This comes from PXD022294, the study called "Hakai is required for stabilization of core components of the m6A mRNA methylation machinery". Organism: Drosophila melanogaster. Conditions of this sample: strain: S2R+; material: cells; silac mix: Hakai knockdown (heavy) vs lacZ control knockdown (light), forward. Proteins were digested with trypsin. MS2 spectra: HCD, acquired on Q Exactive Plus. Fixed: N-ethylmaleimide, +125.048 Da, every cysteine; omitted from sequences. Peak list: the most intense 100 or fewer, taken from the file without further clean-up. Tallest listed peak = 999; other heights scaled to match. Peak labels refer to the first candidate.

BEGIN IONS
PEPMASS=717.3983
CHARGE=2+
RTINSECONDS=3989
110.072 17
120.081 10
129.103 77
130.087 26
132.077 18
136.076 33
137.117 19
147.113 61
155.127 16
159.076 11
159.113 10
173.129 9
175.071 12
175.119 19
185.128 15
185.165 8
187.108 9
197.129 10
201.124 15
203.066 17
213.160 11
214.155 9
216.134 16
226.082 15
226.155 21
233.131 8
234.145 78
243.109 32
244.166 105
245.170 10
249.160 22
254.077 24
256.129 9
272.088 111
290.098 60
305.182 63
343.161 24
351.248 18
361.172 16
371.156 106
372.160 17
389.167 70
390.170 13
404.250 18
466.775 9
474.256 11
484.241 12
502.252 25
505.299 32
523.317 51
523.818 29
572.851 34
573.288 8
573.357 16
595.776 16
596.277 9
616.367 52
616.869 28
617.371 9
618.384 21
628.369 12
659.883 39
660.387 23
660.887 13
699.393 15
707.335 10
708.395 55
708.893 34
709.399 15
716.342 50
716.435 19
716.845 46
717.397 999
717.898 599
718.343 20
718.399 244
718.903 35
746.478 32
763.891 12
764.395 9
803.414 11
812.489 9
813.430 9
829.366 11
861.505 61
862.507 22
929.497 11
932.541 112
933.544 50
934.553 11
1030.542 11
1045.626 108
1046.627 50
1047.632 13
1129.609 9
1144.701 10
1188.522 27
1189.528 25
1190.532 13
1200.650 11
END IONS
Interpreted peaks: y1 = 147.11; y2 = 234.15; y3 = 305.18; y4 = 404.25; y5 = 505.30; y6 = 618.38; y7 = 746.48; y8 = 861.51; y9 = 932.54; y9^2+ = 466.78; y10 = 1045.63; y10^2+ = 523.32; y11 = 1144.70; y11^2+ = 572.85; y12^2+ = 616.37; y13^2+ = 659.88; b2 = 203.07; b3 = 290.10; b4 = 389.17; b5 = 502.25; b6 = 573.29; b9 = 929.50; b10 = 1030.54; b11 = 1129.61; b12 = 1200.65; y1-H2O = 129.10; y1-NH3 = 130.09; y2-H2O = 216.13; b3-H2O = 272.09; b4-H2O = 371.16; b5-H2O = 484.24; a2 = 175.07; a4 = 361.17; a5 = 474.26; parent-H2O^2+ = 708.40; parent^2+ = 717.40; int. AS = 159.08; int. SV-CO = 159.11; int. TV-CO = 173.13; int. LA = 185.13; int. VL-CO = 185.17; int. SV = 187.11; int. TV = 201.12; int. VL = 213.16; b4-H2O 13C = 372.16; b4 13C = 390.17; y10^2+ 13C = 523.82; y11^2+ 13C = 573.36; y12^2+ 13C = 616.87; y12^2+ 13C2 = 617.37; y13^2+ 13C = 660.39; y13^2+ 13C2 = 660.89; parent-H2O^2+ 13C = 708.89; parent-H2O^2+ 13C2 = 709.40; parent^2+ 13C = 717.90; parent^2+ 13C2 = 718.40; parent^2+ 13C3 = 718.90; y8 13C = 862.51; y9 13C = 933.54; y9 13C2 = 934.55; y10 13C = 1046.63; y10 13C2 = 1047.63
Candidate: DSSVLADKITVASK (prob. 99%)
Calculated mass: 1432.7773 Da
Precursor mass error: +3.3 ppm
Explained intensity: 83%
Taxon: Drosophila melanogaster
Precursor neutral mass: 1432.782 Da
Residues the ladder does not order: none